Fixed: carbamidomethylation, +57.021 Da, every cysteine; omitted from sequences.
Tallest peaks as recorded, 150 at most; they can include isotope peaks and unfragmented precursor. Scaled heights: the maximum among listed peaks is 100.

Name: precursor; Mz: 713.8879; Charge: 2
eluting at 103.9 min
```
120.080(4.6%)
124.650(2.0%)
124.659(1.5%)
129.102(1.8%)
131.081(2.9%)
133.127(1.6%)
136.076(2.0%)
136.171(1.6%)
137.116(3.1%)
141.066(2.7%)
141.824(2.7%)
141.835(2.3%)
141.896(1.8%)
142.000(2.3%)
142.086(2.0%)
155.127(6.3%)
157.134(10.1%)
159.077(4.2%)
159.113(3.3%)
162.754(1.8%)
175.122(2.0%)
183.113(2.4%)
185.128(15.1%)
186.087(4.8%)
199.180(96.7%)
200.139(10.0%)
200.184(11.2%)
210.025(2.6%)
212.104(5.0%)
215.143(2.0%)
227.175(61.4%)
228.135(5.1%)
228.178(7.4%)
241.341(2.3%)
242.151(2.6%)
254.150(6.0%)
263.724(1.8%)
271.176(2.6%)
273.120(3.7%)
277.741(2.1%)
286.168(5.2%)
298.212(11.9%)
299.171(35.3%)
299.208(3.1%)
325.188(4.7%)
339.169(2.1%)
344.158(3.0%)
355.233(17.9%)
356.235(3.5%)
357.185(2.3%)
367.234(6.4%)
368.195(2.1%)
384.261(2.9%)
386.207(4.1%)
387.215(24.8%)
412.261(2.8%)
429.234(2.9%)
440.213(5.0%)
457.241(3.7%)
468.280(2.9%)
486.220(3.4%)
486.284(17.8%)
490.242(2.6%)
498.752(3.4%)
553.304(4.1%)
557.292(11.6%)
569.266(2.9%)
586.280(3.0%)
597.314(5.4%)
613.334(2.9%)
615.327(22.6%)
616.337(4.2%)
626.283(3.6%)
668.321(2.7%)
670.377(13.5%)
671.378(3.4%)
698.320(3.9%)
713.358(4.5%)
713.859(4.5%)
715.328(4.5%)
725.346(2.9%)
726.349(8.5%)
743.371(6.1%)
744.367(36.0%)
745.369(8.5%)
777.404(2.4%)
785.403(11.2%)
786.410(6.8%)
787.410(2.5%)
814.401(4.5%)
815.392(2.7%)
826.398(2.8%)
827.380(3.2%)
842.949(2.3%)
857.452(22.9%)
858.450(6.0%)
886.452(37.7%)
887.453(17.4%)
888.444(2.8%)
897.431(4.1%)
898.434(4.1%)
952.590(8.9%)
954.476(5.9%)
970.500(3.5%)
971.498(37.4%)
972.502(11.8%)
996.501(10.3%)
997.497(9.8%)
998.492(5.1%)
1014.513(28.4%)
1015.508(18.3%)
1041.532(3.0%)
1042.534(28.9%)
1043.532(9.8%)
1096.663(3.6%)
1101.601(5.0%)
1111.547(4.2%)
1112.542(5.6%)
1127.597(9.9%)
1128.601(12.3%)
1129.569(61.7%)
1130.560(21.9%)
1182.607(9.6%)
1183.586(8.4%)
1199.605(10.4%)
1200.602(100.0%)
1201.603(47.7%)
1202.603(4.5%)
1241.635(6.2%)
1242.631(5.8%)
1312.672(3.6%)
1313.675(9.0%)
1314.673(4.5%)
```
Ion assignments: y11 at 1200.60, a2 at 199.18, y10 at 1129.57, b2 at 227.18, y11 M+1 at 1201.60, y8 at 971.50, y6 at 744.37, ANL internal at 299.17, y9 at 1042.53, y3 at 387.22, y7 at 857.45, y5 at 615.33, y4 at 486.28, LA internal at 185.13, b3 at 298.21, y8 M+1 at 972.50, a2 M+1 at 200.18, LA-CO internal at 157.13, NL-CO internal at 200.14, y9 M+1 at 1043.53, y12 at 1313.68, y6 M+1 at 745.37, y11-NH3 at 1183.59, b2 M+1 at 228.18, b4-H2O at 367.23, y1 at 155.13, y7 M+1 at 858.45, y8-NH3 at 954.48, y10-NH3 at 1112.54, y5-H2O at 597.31, y2 at 286.17, NL internal at 228.14, AN internal at 186.09, y12 M+1 at 1314.67, y11 M+2 at 1202.60, AS internal at 159.08, y10-H2O at 1111.55, b6-NH3 at 553.30, SANL internal at 386.21, SAN internal at 273.12, NLEE internal at 486.22, y1-H2O at 137.12, ASAN internal at 344.16, y7++ at 429.23, AS-CO internal at 131.08, AS-H2O internal at 141.07
Putative peptide: LLASANLEEVTMK[Label:13C(6)15N(2)] (0.99)
Modified residues: a heavy SILAC label on K13 | Calculated mass: 1425.7629 Da | Share of listed intensity explained: 62% | Backbone bonds with an ion: 12 of 12 | Protein match: Protein DEK (DEK, P35659) | Position in protein: 332-344 | Order taken from the database: none

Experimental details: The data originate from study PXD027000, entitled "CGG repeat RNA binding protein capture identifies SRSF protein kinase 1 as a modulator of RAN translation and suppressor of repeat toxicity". Organism of origin: Homo sapiens. The sample: strain: HEK293T; material: cells; extract: FLAG pull-down of PP7-tagged RNA. Digestion: trypsin. Data were collected with HCD fragmentation on Orbitrap Fusion.